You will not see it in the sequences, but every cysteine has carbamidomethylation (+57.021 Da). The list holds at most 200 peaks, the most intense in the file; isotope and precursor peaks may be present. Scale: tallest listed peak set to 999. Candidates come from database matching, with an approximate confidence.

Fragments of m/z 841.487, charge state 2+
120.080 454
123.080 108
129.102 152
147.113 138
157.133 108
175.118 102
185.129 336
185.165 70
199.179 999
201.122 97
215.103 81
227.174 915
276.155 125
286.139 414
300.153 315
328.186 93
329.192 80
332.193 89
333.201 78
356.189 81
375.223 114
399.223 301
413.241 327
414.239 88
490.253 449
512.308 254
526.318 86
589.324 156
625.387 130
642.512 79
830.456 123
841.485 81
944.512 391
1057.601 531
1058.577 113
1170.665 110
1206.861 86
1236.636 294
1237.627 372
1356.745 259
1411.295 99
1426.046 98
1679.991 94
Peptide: LLVDAILNQLVDVEK
Chance of being right: 0.99
Protein: Ufm1-specific protease 2 (Ufsp2, Q5XIB4)
Position in protein: 160-174
Residues whose order the peaks leave open: D4-A5, Q9-L10
Peaks accounted for: 199.18 is a2; 227.17 is b2; 1057.60 is y9; 490.25 is y4; 286.14 is internal VDA; 944.51 is y8; 185.13 is internal AI; 413.24 is internal DAIL; 300.15 is internal DAI; 399.22 is internal LVDA; 1356.75 is y12; 512.31 is b5; 589.32 is y5; 129.10 is y1-H2O; 147.11 is y1; 625.39 is b6; 276.16 is y2; 830.46 is y7; 375.22 is y3; 1170.67 is y10; 157.13 is internal AI-CO; 328.19 is internal LVD; 841.49 is parent^2+; 215.10 is internal VD

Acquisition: The biological source of the sample is Rattus norvegicus. Digestion protease: trypsin. The instrument used was Q Exactive.